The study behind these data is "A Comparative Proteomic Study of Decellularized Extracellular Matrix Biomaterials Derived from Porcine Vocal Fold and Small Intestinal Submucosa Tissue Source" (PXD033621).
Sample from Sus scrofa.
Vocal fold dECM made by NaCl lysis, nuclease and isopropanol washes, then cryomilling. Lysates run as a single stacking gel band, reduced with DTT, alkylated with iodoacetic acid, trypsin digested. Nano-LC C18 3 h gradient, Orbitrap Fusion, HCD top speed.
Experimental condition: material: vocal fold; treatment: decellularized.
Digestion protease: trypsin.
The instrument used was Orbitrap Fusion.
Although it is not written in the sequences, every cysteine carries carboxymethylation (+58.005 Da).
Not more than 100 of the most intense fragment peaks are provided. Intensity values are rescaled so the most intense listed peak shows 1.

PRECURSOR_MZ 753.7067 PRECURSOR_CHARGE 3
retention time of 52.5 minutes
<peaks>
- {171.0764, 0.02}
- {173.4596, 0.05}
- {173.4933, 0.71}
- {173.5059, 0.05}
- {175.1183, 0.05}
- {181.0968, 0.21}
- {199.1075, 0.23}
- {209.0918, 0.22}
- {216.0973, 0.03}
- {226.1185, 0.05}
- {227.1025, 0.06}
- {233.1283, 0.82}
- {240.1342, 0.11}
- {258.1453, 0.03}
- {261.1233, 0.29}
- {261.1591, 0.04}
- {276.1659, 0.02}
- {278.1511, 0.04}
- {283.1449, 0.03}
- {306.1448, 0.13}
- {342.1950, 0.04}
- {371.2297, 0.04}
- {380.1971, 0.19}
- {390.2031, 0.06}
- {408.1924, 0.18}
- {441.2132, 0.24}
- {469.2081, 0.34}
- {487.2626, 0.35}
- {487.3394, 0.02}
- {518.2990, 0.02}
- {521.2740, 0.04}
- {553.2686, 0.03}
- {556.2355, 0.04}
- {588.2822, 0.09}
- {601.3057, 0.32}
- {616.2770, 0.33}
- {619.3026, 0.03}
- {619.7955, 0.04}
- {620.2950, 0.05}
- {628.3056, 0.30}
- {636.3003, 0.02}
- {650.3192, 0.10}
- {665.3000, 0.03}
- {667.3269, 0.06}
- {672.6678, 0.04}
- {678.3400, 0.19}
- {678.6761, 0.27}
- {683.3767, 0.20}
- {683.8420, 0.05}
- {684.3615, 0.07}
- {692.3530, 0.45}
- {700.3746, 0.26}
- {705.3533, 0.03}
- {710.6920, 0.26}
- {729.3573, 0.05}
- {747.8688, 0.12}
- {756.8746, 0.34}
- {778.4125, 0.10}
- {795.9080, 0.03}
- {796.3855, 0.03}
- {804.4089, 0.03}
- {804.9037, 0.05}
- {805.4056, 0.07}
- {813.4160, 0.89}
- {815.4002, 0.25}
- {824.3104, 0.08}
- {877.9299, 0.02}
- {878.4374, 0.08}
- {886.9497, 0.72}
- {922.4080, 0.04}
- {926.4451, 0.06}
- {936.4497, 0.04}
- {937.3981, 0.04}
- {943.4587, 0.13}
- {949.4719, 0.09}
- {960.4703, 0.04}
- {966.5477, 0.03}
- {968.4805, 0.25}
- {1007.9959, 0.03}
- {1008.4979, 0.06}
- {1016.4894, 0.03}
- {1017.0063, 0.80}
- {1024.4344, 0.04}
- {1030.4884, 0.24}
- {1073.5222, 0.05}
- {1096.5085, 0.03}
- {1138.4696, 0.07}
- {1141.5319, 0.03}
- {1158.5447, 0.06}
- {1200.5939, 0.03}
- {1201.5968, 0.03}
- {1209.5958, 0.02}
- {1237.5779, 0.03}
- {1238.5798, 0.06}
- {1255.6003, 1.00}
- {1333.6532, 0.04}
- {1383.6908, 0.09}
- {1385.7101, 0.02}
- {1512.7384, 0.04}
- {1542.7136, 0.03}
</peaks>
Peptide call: EPPYFLEKPQSQDVNPNTR 0.99
Formula: C100H151N27O33
Intensity explained: 79%
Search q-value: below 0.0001
Protein: Titin (A0A480SN35)
Protein positions: 233-251
Measured neutral mass: 2258.098 Da
Stretches of unproven order: P16-N17
Fragment matches: 175.1183 is y(1); 199.1075 is a(2); 209.0918 is b(2)-H2O; 216.0973 is internal QS; 226.1185 is internal PQ; 227.1025 is b(2); 233.1283 is internal PY-CO; 240.1342 is internal EK-H2O; 258.1453 is internal EK; 261.1233 is internal PY; 261.1591 is internal FL; 276.1659 is y(2); 306.1448 is b(3)-H2O; 371.2297 is internal LEK; 390.2031 is internal FLE; 408.1924 is internal PYF; 469.2081 is b(4)-H2O; 487.2626 is y(4); 518.2990 is internal FLEK; 521.2740 is internal PYFL; 553.2686 is internal YFLE; 556.2355 is internal PQSQD; 601.3057 is y(5); 616.2770 is b(5)-H2O; 619.3026 is y(11)-H2O(2+); 619.7955 is y(11)-NH3(2+); 620.2950 is y(11)-NH3(2+) M+1; 628.3056 is y(11)(2+); 650.3192 is b(11)-NH3(2+); 678.3400 is y(17)(3+); 678.6761 is y(17)(3+) M+1; 683.8420 is y(12)-NH3(2+); 692.3530 is y(12)(2+); 700.3746 is y(6); 710.6920 is y(18)(3+); 729.3573 is b(6)-H2O; 747.8688 is y(13)-H2O(2+); 756.8746 is y(13)(2+); 778.4125 is internal PYFLEK; 804.4089 is y(14)-H2O(2+); 804.9037 is y(14)-NH3(2+); 805.4056 is y(14)-NH3(2+) M+1; 813.4160 is y(14)(2+); 815.4002 is y(7); 877.9299 is b(15)-H2O(2+); 878.4374 is y(15)-NH3(2+); 886.9497 is y(15)(2+); 943.4587 is y(8); 968.4805 is y(16)(2+); 1007.9959 is y(17)-H2O(2+); 1008.4979 is y(17)-NH3(2+); 1017.0063 is y(17)(2+); 1030.4884 is y(9); 1141.5319 is y(10)-NH3; 1158.5447 is y(10); 1238.5798 is y(11)-NH3; 1255.6003 is y(11); 1383.6908 is y(12); 1512.7384 is y(13); 1542.7136 is b(13)-NH3